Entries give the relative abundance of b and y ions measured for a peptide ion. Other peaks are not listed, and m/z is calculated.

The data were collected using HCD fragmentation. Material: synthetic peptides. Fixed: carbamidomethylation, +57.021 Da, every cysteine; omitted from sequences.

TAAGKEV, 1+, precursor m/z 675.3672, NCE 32
m=173.092 i=270 "b_2"
m=244.129 i=230 "b_3"
m=301.151 i=340 "b_4"
m=375.224 i=400 "y_3"
m=429.246 i=360 "b_5"
m=432.245 i=330 "y_4"
m=503.282 i=290 "y_5"
m=558.288 i=999 "b_6"

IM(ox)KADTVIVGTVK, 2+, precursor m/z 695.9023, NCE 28
m=147.113 i=150 "y_1"
m=246.181 i=110 "y_2"
m=261.127 i=509 "b_2"
m=347.229 i=60 "y_3"
m=389.222 i=160 "b_3"
m=404.250 i=300 "y_4"
m=444.747 i=30 "b_8^2+"
m=460.259 i=170 "b_4"
m=494.281 i=30 "b_9^2+"
m=503.319 i=210 "y_5"
m=522.792 i=20 "b_10^2+"
m=565.843 i=999 "y_11^2+"
m=573.315 i=30 "b_11^2+"
m=575.286 i=100 "b_5"
m=616.403 i=180 "y_6"
m=639.360 i=939 "y_12^2+"
m=676.333 i=40 "b_6"
m=715.471 i=90 "y_7"
m=775.402 i=70 "b_7"
m=816.519 i=230 "y_8"
m=888.486 i=80 "b_8"
m=931.546 i=539 "y_9"
m=987.554 i=70 "b_9"
m=1002.583 i=859 "y_10"
m=1044.576 i=20 "b_10"
m=1130.678 i=919 "y_11"
m=1145.623 i=30 "b_11"
m=1244.692 i=20 "b_12"

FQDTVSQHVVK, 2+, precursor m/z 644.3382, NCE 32
m=147.113 i=180 "y_1"
m=246.181 i=180 "y_2"
m=276.134 i=659 "b_2"
m=345.250 i=100 "y_3"
m=391.161 i=240 "b_3"
m=398.737 i=20 "y_7^2+"
m=449.261 i=20 "y_8^2+"
m=472.217 i=40 "b_8^2+"
m=482.309 i=240 "y_4"
m=492.209 i=80 "b_4"
m=506.775 i=40 "y_9^2+"
m=570.804 i=80 "y_10^2+"
m=591.277 i=20 "b_5"
m=610.367 i=80 "y_5"
m=697.399 i=599 "y_6"
m=796.468 i=260 "y_7"
m=897.515 i=320 "y_8"
m=943.427 i=50 "b_8"
m=1012.542 i=999 "y_9"
m=1042.495 i=50 "b_9"
m=1140.601 i=30 "y_10"
m=1141.564 i=50 "b_10"

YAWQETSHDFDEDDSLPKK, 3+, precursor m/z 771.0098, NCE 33
m=147.113 i=220 "y_1"
m=235.108 i=360 "b_2"
m=275.208 i=120 "y_2"
m=372.261 i=999 "y_3"
m=421.187 i=90 "b_3"
m=572.377 i=270 "y_5"
m=687.404 i=160 "y_6"
m=723.331 i=130 "y_12^2+"
m=802.430 i=100 "y_7"
m=817.371 i=190 "y_14^2+"
m=881.892 i=250 "y_15^2+"
m=931.473 i=150 "y_8"
m=945.921 i=110 "y_16^2+"
m=1038.961 i=220 "y_17^2+"
m=1046.500 i=120 "y_9"
m=1074.479 i=130 "y_18^2+"
m=1193.568 i=220 "y_10"
m=1308.595 i=170 "y_11"
m=1445.654 i=120 "y_12"
m=1532.686 i=130 "y_13"

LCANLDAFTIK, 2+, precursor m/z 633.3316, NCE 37
m=147.113 i=440 "y_1"
m=260.197 i=330 "y_2"
m=274.122 i=879 "b_2"
m=345.159 i=120 "b_3"
m=361.245 i=639 "y_3"
m=459.202 i=140 "b_4"
m=508.313 i=480 "y_4"
m=572.286 i=20 "b_5"
m=579.350 i=729 "y_5"
m=694.377 i=599 "y_6"
m=807.461 i=380 "y_7"
m=921.504 i=619 "y_8"
m=992.541 i=999 "y_9"
m=1152.572 i=180 "y_10"

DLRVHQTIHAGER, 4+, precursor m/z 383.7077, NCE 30
m=175.119 i=240 "y_1"
m=216.614 i=50 "y_4^2+"
m=285.143 i=460 "y_5^2+"
m=304.162 i=80 "y_2"
m=311.177 i=100 "b_5^2+"
m=341.685 i=30 "y_6^2+"
m=350.181 i=70 "y_9^3+"
m=361.183 i=639 "y_3"
m=367.537 i=40 "b_9^3+"
m=375.206 i=270 "b_6^2+"
m=383.204 i=40 "y_10^3+"
m=385.219 i=220 "b_3"
m=392.209 i=80 "y_7^2+"
m=425.730 i=360 "b_7^2+"
m=432.220 i=999 "y_4"
m=435.237 i=150 "y_11^3+"
m=472.932 i=30 "y_12^3+"
m=482.272 i=80 "b_8^2+"
m=484.288 i=120 "b_4"
m=524.768 i=40 "y_9^2+"
m=550.802 i=30 "b_9^2+"
m=569.279 i=300 "y_5"
m=621.347 i=230 "b_5"
m=682.363 i=40 "y_6"
m=783.411 i=30 "y_7"
m=850.453 i=30 "b_7"
m=963.537 i=80 "b_8"

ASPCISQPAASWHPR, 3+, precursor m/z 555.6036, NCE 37
m=159.076 i=130 "b_2"
m=175.119 i=130 "y_1"
m=205.119 i=60 "y_3^2+"
m=272.172 i=500 "y_2"
m=341.675 i=80 "y_5^2+"
m=377.193 i=50 "y_6^2+"
m=409.231 i=310 "y_3"
m=412.712 i=20 "y_7^2+"
m=461.238 i=290 "y_8^2+"
m=595.310 i=270 "y_4"
m=682.342 i=629 "y_5"
m=753.379 i=999 "y_6"
m=824.416 i=360 "y_7"
m=921.469 i=969 "y_8"
m=1049.528 i=30 "y_9"
m=1136.560 i=260 "y_10"
m=1249.644 i=50 "y_11"

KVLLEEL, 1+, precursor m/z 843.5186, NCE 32
m=132.102 i=310 "y_1"
m=228.171 i=160 "b_2"
m=261.145 i=110 "y_2"
m=341.255 i=849 "b_3"
m=390.187 i=210 "y_3"
m=454.339 i=829 "b_4"
m=503.271 i=160 "y_4"
m=583.381 i=849 "b_5"
m=616.355 i=130 "y_5"
m=712.424 i=999 "b_6"

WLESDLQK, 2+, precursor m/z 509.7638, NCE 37
m=147.113 i=394 "y_1"
m=275.171 i=605 "y_2"
m=300.171 i=131 "b_2"
m=388.255 i=552 "y_3"
m=429.213 i=26 "b_3"
m=503.282 i=210 "y_4"
m=590.314 i=683 "y_5"
m=719.357 i=999 "y_6"
m=832.441 i=736 "y_7"

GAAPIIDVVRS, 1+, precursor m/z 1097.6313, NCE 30
m=297.156 i=150 "b_4"
m=361.219 i=70 "y_3"
m=410.240 i=180 "b_5"
m=460.288 i=999 "y_4"
m=523.324 i=120 "b_6"
m=575.315 i=70 "y_5"
m=638.351 i=90 "b_7"
m=737.419 i=200 "b_8"
m=898.536 i=90 "y_8"
m=992.589 i=320 "b_10"